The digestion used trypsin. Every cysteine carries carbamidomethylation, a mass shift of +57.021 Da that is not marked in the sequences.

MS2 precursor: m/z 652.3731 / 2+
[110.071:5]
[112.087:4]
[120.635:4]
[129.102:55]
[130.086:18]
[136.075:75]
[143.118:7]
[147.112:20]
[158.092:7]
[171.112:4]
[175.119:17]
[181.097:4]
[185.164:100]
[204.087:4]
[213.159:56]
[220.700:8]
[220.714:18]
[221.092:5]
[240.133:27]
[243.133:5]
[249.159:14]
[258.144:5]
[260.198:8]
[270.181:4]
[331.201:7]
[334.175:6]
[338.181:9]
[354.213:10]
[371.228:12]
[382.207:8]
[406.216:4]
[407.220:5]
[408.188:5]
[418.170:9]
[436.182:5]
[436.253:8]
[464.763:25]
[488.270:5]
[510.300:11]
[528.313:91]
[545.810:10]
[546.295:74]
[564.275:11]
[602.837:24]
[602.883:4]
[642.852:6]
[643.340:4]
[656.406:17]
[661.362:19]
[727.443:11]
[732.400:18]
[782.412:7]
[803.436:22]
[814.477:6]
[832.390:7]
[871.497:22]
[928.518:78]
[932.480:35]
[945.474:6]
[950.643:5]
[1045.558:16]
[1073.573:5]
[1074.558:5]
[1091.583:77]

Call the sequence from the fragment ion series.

With m/z 652.3731 and charge 2+, the precursor has a neutral mass of 1302.732 Da.

y series, read from the C-terminus, beginning at water plus a proton (19.018):
y1 147.112: +128.094 = K
y2 260.198: +113.086 = L/I
y? 528.313: +268.115 = perhaps H + M (order unknown)
y? 656.406: +128.093 = K
y? 727.443: +71.037 = A
y? 814.477: +87.034 = S
y? 871.497: +57.020 = G
y? 928.518: +57.021 = G
y? 1091.583: +163.065 = Y
The last y ion falls 212.16 short of MH+, which corresponds to perhaps L/I + V (order unknown)

These singly charged ions give only part of the sequence: {212.16}YGGSAK{268.115}LK. Mass does not tell L from I, so L stands for either.

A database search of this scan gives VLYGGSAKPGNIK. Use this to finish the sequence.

The gap of 212.16 is VL, calculated 212.152.
The gap of 268.115 is PGN, calculated 268.117.
Whole peptide: calculated 1302.730 Da, measured 1302.732.

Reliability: 99%
What each peak is:
m/z 129.102: y1-H2O
m/z 130.086: y1-NH3
m/z 136.075: imm(Y)
m/z 147.112: y1
m/z 185.164: a2
m/z 213.159: b2
m/z 221.092: int YG
m/z 260.198: y2
m/z 334.175: int LYG
m/z 354.213: int AKPG
m/z 382.207: int PGNI
m/z 436.253: y9 2+
m/z 464.763: y10 2+
m/z 528.313: y5
m/z 546.295: y11 2+
m/z 602.837: y12 2+
m/z 656.406: y6
m/z 727.443: y7
m/z 814.477: y8
m/z 871.497: y9
m/z 928.518: y10
m/z 1073.573: y11-H2O
m/z 1074.558: y11-NH3
m/z 1091.583: y11